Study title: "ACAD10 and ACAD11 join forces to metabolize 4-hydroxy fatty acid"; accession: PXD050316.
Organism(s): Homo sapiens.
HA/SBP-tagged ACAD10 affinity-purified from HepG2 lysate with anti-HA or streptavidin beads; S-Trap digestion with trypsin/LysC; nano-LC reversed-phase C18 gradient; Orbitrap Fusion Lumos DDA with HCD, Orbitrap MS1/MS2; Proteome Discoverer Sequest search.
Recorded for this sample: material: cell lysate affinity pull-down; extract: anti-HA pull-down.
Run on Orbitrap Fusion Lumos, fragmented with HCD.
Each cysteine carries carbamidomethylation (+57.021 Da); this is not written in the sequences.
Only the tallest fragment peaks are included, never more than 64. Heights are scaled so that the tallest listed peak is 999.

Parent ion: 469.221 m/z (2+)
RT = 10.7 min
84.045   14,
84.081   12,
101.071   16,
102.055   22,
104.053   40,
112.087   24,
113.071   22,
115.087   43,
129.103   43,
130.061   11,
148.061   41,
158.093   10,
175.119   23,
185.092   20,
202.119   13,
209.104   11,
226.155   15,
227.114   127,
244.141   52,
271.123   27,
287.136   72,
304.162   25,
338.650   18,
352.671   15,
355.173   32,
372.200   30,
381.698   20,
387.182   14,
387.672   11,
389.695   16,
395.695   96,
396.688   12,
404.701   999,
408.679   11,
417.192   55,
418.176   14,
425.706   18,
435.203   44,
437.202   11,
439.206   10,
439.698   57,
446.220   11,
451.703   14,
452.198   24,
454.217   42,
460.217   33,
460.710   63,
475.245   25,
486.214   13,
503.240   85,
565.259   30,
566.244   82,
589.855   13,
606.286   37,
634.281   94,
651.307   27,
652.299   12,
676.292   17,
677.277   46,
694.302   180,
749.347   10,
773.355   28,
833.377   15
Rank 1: SRQMMRE
Confidence: near certain, 99%
Formula: C35H64N14O12S2
Cleavages seen: 6 of 6
Source protein: Solute carrier family 2, facilitated glucose transporter member 1 (SLC2A1, P11166)
Residues: 248-254
Taxon: Homo sapiens
Precursor neutral mass: 936.427 Da
Assignments:
694.302,y5
227.114,b2-NH3
395.695,b6(2+)
634.281,b5
503.240,b4
566.244,y4
287.136,y2-NH3
460.710,parent-NH3(2+)
417.192,y3-H2O
244.141,b2
677.277,y5-NH3
435.203,y3
148.061,y1
104.053,immonium M
606.286,a5
460.217,parent-H2O(2+)
355.173,b3-NH3
372.200,b3
773.355,b6-NH3
475.245,a4
304.162,y2
112.087,immonium R-NH3
102.055,immonium E
338.650,y5-H2O(2+)
425.706,y6(2+)
676.292,y5-H2O
101.071,immonium Q
833.377,y6-NH3
84.045,immonium E-H2O
387.182,b6-NH3(2+)
418.176,y3-NH3
486.214,b4-NH3